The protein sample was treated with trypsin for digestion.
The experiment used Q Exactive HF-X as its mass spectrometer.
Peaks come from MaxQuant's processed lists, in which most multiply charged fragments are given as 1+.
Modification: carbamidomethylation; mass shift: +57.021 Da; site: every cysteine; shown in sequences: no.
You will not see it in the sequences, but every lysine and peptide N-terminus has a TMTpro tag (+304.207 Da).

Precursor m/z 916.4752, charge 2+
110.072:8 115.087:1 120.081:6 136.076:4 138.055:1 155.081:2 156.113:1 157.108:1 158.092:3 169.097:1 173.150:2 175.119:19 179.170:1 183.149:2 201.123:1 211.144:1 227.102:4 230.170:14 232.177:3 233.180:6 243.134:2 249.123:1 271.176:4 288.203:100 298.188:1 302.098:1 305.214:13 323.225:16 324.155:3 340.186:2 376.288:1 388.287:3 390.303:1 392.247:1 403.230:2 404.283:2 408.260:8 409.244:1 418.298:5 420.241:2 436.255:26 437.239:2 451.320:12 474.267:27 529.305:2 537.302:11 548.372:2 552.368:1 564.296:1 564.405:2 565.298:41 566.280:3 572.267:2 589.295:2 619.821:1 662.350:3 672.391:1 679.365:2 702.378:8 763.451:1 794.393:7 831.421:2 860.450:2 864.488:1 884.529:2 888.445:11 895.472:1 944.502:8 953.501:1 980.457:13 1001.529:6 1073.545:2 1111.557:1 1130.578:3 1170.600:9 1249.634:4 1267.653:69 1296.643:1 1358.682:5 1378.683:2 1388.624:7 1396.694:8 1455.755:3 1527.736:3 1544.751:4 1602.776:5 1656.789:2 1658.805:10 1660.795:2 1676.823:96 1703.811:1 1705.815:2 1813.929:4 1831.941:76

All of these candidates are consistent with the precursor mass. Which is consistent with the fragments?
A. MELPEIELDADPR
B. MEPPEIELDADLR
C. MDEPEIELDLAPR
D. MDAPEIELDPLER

Choose B, MEPPEIELDADLR. Matched b and y ions: 5 for A, 20 for B, 3 for C and 3 for D.

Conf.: 99%
Annotation:
- y1-H2O, 157.108
- y1-NH3, 158.092
- y1, 175.119
- int(EP), 227.102
- int(EI), 243.134
- y2-NH3, 271.176
- y2, 288.203
- int(DAD), 302.098
- cleaved tag, 305.214
- int(EPP), 324.155
- int(PEI), 340.186
- y3, 403.230
- a1, 408.260
- b1, 436.255
- int(PPEI), 437.239
- y4, 474.267
- a2, 537.302
- b2, 565.298
- int(PPEIE), 566.280
- y5-NH3, 572.267
- y5, 589.295
- b3, 662.350
- int(PPEIEL), 679.365
- y6, 702.378
- y7, 831.421
- a5, 860.450
- b5, 888.445
- y8, 944.502
- b6, 1001.529
- y9, 1073.545
- b7, 1130.578
- y10, 1170.600
- y11-H2O, 1249.634
- y11, 1267.653
- b9, 1358.682
- y12-H2O, 1378.683
- y12, 1396.694
- b11, 1544.751
- parent, 1831.941